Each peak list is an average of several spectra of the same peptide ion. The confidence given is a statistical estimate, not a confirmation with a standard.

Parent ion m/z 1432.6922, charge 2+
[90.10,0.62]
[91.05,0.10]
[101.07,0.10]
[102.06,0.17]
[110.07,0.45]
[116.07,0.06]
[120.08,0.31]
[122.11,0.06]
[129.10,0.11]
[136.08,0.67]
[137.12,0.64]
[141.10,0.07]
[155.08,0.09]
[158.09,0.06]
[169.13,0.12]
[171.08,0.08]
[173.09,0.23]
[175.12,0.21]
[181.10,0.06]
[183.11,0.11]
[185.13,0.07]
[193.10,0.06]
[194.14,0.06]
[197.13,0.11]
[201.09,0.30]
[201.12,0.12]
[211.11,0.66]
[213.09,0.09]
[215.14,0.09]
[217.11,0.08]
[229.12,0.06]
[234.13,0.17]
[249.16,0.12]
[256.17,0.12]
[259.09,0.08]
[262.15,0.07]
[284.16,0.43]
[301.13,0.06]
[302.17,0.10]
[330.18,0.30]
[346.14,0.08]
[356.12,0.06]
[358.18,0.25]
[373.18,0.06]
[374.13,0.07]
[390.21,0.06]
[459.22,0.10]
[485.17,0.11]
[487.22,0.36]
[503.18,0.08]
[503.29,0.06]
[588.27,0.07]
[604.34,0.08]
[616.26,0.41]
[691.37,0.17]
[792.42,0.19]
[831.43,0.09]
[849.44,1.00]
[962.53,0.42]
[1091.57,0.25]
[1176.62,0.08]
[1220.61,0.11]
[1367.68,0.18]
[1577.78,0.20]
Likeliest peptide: EVEGFGEVFRM[+15.9949]LSFEEIGTSTLQSR, firm
PTMs: oxidation on M11 | Molecular formula: C125H194N32O43S | Explained intensity: 41% | Bonds covered: 13 of 24
Fragment annotation: 849.44 [y8], 211.11 [b2-H2O], 284.16 [internal STL-H2O], 962.53 [y9], 120.08 [imm(F)], 1091.57 [y10], 175.12 [y1], 792.42 [y7], 1367.68 [y12], 102.06 [a1], 691.37 [y6], 201.12 [a2], 1220.61 [y11], 101.07 [imm(Q)], 302.17 [internal STL], 831.43 [y8-H2O], 604.34 [y5], 262.15 [y2], 390.21 [y3], 373.18 [y3-NH3], 229.12 [b2], 158.09 [y1-NH3], 503.29 [y4]

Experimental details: organism=Escherichia coli. Peptide fragmentation: HCD.